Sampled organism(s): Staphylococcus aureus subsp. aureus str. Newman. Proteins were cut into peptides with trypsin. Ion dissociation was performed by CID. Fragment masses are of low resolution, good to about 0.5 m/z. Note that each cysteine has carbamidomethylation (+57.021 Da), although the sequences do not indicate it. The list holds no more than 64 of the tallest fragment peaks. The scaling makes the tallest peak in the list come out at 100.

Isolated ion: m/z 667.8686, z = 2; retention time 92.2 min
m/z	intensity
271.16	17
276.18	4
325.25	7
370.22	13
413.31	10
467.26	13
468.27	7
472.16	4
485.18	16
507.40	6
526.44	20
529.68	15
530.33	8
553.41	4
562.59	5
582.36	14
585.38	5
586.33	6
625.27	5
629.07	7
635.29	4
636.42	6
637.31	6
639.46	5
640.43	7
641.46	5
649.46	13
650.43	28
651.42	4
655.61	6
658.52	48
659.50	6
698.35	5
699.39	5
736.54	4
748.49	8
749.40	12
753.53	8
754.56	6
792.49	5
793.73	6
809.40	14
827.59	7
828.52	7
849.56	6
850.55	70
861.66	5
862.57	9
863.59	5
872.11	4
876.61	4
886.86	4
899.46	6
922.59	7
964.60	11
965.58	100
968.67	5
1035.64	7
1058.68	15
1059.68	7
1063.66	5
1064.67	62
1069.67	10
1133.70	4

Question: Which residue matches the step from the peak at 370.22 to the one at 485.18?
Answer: Measured gap 114.96 versus residue mass 115.03: a match to aspartate (D).

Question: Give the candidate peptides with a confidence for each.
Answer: GNVVDPNILIDR[Label:13C(6)15N(4)] [0.99]

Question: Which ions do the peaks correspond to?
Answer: 965.58 = y8; 850.55 = y7; 1064.67 = y9; 658.52 = precursor-H2O++; 526.44 = y4; 271.16 = b3; 485.18 = b5; 809.40 = b8; 582.36 = b6; 467.26 = b5-H2O; 370.22 = b4; 413.31 = y3; 753.53 = y6; 922.59 = b9; 1035.64 = b10; 792.49 = b8-NH3; 639.46 = y5; 1133.70 = b11-NH3; 736.54 = y6-NH3

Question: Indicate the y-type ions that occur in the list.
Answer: y3, y4, y5, y6, y7, y8 and y9.

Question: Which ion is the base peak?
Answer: Ion y8 is the peak at m/z 965.58: the last 8 residues (DPNILIDR), charge 1+.